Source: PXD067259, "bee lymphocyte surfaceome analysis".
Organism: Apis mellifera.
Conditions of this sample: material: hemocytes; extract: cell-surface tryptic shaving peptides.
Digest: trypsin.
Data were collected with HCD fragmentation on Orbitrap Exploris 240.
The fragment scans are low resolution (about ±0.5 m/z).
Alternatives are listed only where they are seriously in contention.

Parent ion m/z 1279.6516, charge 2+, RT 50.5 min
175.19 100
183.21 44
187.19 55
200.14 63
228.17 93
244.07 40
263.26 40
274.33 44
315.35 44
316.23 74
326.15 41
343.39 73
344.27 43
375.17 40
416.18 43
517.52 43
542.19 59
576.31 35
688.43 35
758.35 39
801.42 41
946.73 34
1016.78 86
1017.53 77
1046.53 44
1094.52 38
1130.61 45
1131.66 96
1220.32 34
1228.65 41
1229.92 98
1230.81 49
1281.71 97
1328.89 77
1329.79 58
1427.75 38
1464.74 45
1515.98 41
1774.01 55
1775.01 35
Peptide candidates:
1. AQDVEAGDGTTSVVVIAGSLLEAAER | 90%
PTMs: none
Chemical formula: C107H180N30O42
Calculated mass: 2557.2871 Da
Matched intensity: 23%
Bonds covered: 8 of 25
Taxon: Apis mellifera
Neutral mass: 2557.289 Da
Fragment annotation: 175.19 is y(1), 1016.78 is y(10), 200.14 is b(2), 183.21 is b(2)-NH3, 315.35 is b(3), 801.42 is y(7), 1228.65 is y(12), 375.17 is y(3), 688.43 is y(6)